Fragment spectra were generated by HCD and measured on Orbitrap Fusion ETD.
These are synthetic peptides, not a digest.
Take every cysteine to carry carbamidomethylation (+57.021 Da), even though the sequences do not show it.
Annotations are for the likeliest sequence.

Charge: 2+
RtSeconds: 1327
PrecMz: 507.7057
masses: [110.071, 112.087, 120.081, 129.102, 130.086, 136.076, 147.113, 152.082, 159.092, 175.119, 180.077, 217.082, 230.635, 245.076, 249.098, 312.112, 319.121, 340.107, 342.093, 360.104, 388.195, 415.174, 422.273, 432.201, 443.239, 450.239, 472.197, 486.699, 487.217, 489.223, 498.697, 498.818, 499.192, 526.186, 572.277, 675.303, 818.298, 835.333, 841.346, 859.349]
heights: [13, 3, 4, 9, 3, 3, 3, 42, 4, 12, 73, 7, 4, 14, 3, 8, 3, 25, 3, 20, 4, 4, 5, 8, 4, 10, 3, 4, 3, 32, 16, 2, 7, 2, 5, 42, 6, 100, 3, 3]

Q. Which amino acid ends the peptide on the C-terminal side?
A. Arginine, R.

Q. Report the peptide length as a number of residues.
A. A total of 7 residues.

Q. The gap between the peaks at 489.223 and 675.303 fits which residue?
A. The difference is 186.080, which corresponds to tryptophan (W), residue mass 186.079.

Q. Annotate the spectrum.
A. 175.12 = y1 | 432.20 = y3 | 489.22 = y4 | 675.30 = y5 | 835.33 = y6 | 180.08 = b1 | 340.11 = b2 | 526.19 = b3 | 415.17 = y3-NH3 | 472.20 = y4-NH3 | 152.08 = a1 | 312.11 = a2 | 498.70 = precursor-H2O 2+ | 499.19 = precursor-NH3 2+ | 110.07 = imm H | 112.09 = imm R-NH3 | 159.09 = imm W

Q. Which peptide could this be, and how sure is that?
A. [+42.0106]-HCWGPCR [90%]

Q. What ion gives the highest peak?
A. You are looking at y6 at m/z 835.333, which corresponds to the last 6 residues (CWGPCR), charge 1+.

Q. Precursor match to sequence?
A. Referenced to the computed m/z of 507.7053, the error is +0.8 ppm.